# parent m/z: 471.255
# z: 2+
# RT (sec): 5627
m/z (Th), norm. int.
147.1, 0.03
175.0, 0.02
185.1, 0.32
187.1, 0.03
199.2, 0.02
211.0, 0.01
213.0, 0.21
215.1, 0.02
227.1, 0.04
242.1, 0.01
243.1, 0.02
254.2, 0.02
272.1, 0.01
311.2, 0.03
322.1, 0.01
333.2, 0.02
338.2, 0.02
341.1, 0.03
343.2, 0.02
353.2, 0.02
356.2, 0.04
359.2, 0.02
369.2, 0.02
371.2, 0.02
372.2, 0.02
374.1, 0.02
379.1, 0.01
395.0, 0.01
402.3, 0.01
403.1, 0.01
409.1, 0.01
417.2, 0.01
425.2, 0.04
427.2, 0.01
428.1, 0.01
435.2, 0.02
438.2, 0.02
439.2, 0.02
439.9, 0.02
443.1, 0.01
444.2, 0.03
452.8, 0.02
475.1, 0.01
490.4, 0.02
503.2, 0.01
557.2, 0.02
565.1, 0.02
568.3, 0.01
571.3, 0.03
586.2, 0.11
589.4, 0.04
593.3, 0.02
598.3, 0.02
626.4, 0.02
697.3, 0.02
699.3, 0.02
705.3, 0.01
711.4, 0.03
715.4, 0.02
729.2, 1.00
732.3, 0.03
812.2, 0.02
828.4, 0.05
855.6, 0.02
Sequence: LVE(me)FYEK (good)
Modifications: methylation on E3; Formula: C46H68N8O13; Bonds covered: 4 of 6; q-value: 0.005; Organism: Leishmania donovani; Measured neutral mass: 940.495 Da; Residues the ladder does not order: F4-E6
Fragment assignments:
- y1, 147.1
- a2, 185.1
- b2, 213.0
- b3-H2O, 338.2
- b3, 356.2
- y4, 586.2
- y5, 729.2
- y6, 828.4

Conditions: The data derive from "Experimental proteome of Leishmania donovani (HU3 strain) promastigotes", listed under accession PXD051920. Material from Leishmania donovani was analysed. Mid-log promastigotes lysed in SDS/urea buffer; S-Trap trypsin digestion or short-run SDS-PAGE in-gel digestion with trypsin or chymotrypsin; C18 desalting; nanoLC (180 min gradient, C18) on LTQ-Orbitrap Velos Pro, top-20 DDA with dynamic exclusion. The sample: strain: HU3; material: promastigote cells; time: mid-logarithmic growth phase; medium: RPMI with 10% fetal bovine serum and hemin. The protease used was trypsin. Instrument | LTQ Orbitrap Velos. Fragment masses are of low resolution, good to about 0.5 m/z.